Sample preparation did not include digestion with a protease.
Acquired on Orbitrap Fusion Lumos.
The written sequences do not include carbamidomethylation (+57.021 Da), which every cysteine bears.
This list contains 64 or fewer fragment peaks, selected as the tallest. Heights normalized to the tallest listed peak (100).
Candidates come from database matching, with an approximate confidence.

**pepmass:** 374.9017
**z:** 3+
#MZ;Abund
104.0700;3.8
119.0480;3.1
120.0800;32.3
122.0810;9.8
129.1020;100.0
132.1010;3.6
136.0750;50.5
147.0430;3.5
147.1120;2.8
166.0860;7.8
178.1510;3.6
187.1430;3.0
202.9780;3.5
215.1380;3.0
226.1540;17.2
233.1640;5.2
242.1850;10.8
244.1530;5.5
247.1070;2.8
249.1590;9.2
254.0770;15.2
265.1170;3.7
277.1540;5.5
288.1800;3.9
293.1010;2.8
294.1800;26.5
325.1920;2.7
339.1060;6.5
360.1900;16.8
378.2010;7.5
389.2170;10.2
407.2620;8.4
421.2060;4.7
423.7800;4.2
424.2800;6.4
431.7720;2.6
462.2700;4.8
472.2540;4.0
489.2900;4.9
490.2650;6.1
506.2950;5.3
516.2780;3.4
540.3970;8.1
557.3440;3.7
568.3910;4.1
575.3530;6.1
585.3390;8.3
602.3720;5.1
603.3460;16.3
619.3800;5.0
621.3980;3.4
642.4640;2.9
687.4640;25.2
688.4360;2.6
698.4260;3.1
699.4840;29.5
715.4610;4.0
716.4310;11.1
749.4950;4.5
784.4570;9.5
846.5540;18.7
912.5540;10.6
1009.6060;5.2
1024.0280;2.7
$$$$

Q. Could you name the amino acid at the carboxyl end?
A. It is phenylalanine (F).

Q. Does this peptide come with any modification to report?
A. No modifications to list.

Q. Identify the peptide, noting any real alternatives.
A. LPKYTIIKF 0.99

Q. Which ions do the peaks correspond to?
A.
166.0860  y1
294.1800  y2
407.2620  y3
621.3980  y5
784.4570  y6
912.5540  y7
1009.6060  y8
603.3460  b5
716.4310  b6
277.1540  y2-NH3
585.3390  b5-H2O
698.4260  b6-H2O
575.3530  a5
688.4360  a6
360.1900  int YTI-H2O
378.2010  int YTI
389.2170  int PKY
490.2650  int PKYT
506.2950  int KYTI
120.0800  immonium F
136.0750  immonium Y

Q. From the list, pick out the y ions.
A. y1, y2, y3, y5, y6, y7 and y8.